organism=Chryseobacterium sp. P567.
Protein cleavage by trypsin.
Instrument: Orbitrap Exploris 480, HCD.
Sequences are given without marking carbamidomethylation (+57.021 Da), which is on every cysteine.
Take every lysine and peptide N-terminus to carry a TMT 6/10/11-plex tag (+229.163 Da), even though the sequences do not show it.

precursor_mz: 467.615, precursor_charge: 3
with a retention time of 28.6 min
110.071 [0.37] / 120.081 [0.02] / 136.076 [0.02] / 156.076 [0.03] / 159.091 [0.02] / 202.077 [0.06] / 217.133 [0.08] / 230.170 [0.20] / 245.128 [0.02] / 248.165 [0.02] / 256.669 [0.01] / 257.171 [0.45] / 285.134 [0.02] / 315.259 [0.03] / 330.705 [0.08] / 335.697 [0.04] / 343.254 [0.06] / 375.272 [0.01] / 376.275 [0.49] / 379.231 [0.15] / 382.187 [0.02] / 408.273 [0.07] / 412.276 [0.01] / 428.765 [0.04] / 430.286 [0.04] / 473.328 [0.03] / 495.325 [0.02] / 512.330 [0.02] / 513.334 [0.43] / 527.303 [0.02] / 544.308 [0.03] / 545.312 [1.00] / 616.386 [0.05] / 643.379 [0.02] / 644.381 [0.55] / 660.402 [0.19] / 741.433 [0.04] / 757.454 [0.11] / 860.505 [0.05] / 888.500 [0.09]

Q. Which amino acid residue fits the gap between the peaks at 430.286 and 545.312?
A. The two peaks differ by 115.026; this matches aspartate (D), residue mass 115.027.

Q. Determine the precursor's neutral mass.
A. Neutral mass: 1399.823 Da; formula: (m/z − 1.00728) × 3.

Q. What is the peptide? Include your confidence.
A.
1) ISDVPFHK, very high

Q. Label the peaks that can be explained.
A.
376.275	y1
513.334	y2
257.171	y2^2
660.402	y3
330.705	y3^2
757.454	y4
379.231	y4^2
428.765	y5^2
343.254	b1
430.286	b2
545.312	b3
644.381	b4
741.433	b5
888.500	b6
495.325	y2-18
643.379	y3-17
412.276	b2-18
527.303	b3-18
315.259	a1
616.386	a4
860.505	a6
217.133	int. PF-28
245.128	int. PF
285.134	int. FH
382.187	int. PFH
110.071	imm. H
120.081	imm. F
230.170	whole tag

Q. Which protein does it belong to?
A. 23S rRNA (Guanosine(2251)-2'-O)-methyltransferase RlmB (rlmB, A0A411DJB4, Chryseobacterium indologenes), residues 73 to 80 (shared; other genes: 3).

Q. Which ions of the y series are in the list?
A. y1, y2, y3, y4 and y5.